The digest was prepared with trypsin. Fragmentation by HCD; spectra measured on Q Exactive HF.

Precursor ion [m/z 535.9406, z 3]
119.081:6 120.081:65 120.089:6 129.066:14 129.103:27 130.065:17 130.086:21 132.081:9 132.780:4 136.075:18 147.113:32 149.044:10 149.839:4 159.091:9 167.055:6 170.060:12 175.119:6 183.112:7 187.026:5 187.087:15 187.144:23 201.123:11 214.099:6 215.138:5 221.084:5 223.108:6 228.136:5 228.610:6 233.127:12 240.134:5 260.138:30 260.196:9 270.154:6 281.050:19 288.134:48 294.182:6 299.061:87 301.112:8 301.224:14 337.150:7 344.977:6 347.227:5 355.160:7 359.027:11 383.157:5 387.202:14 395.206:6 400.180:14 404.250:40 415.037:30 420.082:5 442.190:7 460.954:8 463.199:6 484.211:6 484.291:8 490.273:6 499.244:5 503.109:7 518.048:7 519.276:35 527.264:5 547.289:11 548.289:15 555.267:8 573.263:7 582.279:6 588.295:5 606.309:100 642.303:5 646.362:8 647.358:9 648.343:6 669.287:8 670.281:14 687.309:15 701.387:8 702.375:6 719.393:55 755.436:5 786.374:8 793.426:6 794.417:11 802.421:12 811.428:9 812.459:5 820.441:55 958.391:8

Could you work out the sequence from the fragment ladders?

Precursor (3+) at m/z 535.9406: neutral mass 1604.800 Da.

y series, C-terminal residue first, counted from water plus a proton (19.018):
y1 147.113: +128.095 = K
y2 260.196: +113.083 = L/I
y3 347.227: +87.031 = S
y4 404.250: +57.023 = G
y5 519.276: +115.026 = a gap consistent with D
y6 606.309: +87.033 = S
y7 719.393: +113.084 = L/I
y8 820.441: +101.048 = T
Beyond the last y ion, up to the whole peptide (MH+): 785.37 = a gap (residues unknown)

Stepping through the b ions from the N-terminus, beginning from a proton (1.007):
b2 288.134: +287.127 = a gap that may be M + R, or T + W (this step gives no order)
b3 387.202: +99.068 = V
b(n) 573.263: +186.061 = a gap that may be W, or A + D, or E + G (this step gives no order)
b(n) 687.309: +114.046 = N
b(n) 786.374: +99.065 = V

Result: [287.127 Da]V[186.061 Da]NVTLS[115.026 Da]GSLK, incomplete where a mass is shown. Mass does not tell L from I, so L stands for either.

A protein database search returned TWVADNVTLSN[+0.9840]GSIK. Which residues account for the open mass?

TW weighs 287.127, for the gap of 287.127.
AD weighs 186.064, for the gap of 186.061.
N[+0.9840] weighs 115.027, for the gap of 115.026.
Its calculated mass is 1604.805 Da, and the precursor gives 1604.800.

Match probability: 99%
Ions assigned:
y1	147.113
y2	260.196
y3	347.227
y4	404.250
y5	519.276
y6	606.309
y7	719.393
y8	820.441
b2	288.134
b3	387.202
b5	573.263
b6	687.309
b7	786.374
y1-H2O	129.103
y1-NH3	130.086
y6-H2O	588.295
y7-H2O	701.387
y8-H2O	802.421
b6-NH3	670.281
internal VT-H2O	183.112
internal TL-CO	187.144
internal VT	201.123
internal TL	215.138
internal ADN	301.112
internal VADN	400.180
immonium W	159.091